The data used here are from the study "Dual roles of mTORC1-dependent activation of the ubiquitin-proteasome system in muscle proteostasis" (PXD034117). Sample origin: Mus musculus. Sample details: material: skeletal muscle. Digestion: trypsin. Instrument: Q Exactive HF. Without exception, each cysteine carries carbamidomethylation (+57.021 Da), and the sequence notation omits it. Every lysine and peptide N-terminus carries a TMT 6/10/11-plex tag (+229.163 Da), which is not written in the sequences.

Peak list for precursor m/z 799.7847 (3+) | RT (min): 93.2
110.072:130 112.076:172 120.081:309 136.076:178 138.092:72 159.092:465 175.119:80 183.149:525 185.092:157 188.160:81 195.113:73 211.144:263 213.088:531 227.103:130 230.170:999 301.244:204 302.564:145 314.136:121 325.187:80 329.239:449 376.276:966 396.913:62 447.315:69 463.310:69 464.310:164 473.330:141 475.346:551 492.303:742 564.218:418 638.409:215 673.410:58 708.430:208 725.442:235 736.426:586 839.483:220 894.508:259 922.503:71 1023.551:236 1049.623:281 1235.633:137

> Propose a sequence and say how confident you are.
VYPFWTPDIPLNSYVK, probability 99%

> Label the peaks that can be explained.
cleaved tag = 230.170; y1+ = 376.276; b2+ = 492.303; b4+ = 736.426; y2+ = 475.346; internal PD = 213.088; internal IP-CO = 183.149; imm. W = 159.092; b1+ = 329.239; imm. F = 120.081; y7+ = 1049.623; internal IP = 211.144; a5+ = 894.508; b6+ = 1023.551; y4+ = 725.442; y5+ = 839.483; y3+ = 638.409; a4+ = 708.430; a1+ = 301.244; imm. Y = 136.076; a2+ = 464.310; internal PD-CO = 185.092; b8+ = 1235.633; internal TPD = 314.136; internal PLN = 325.187; b5+ = 922.503

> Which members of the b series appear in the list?
b1, b2, b4, b5, b6 and b8.

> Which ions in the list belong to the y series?
y1, y2, y3, y4, y5 and y7.